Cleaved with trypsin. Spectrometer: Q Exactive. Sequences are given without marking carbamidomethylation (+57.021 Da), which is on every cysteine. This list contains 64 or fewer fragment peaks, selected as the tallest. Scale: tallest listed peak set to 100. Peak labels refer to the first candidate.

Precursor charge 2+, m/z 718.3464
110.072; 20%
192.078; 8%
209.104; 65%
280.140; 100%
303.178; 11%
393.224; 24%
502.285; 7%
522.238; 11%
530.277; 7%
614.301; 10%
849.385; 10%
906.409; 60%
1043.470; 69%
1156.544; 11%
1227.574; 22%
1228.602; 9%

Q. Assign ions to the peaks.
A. immonium H (110.072); b2 (209.104); b3 (280.140); y2 (303.178); b4 (393.224); a5 (502.285); y9^2 (522.238); b5 (530.277); y11^2 (614.301); y7 (849.385); y8 (906.409); y9 (1043.470); y10 (1156.544); y11 (1227.574)

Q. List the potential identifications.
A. AHALHGGMTQEQR (99%)

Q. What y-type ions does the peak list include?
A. y2, y7, y8, y9, y10 and y11.